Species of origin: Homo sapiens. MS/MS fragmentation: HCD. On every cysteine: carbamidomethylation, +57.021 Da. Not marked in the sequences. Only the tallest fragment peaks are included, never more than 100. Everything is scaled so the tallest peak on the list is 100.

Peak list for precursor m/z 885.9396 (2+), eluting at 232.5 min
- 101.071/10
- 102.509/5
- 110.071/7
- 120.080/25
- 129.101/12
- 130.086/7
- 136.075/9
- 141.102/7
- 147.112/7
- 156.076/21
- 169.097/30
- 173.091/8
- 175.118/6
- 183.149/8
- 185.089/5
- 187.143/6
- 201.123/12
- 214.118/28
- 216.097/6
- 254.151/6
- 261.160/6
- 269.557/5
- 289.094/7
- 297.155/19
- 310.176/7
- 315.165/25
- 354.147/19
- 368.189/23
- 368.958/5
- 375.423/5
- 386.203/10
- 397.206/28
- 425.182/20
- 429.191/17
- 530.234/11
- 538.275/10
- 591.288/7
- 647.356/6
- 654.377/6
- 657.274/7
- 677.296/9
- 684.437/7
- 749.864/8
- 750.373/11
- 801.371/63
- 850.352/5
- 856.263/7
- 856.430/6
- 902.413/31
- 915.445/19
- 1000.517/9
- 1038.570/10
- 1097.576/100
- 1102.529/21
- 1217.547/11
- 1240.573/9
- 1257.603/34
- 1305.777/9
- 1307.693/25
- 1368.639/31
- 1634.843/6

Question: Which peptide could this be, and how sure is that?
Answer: VNTAQCPLPLFTCLH
Assignment confidence: 99%
Next best: n/a

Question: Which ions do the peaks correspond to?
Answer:
156.076  y1
429.191  y3
530.234  y4
677.296  y5
1000.517  y8
1097.576  y9
1257.603  y10
214.118  b2
315.165  b3
386.203  b4
1368.639  y11-NH3
297.155  b3-H2O
368.189  b4-H2O
657.274  b6-NH3
173.091  TA internal
216.097  NT internal
261.160  LF internal
289.094  QC internal
101.071  immonium Q
110.071  immonium H
120.080  immonium F

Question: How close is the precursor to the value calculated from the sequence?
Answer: theoretical_mz=885.9369; error=+3.0 ppm.

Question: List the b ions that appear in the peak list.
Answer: b2, b3 and b4.

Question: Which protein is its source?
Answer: Cytosolic phospholipase A2 (PLA2G4A, P47712), residues 319 to 333.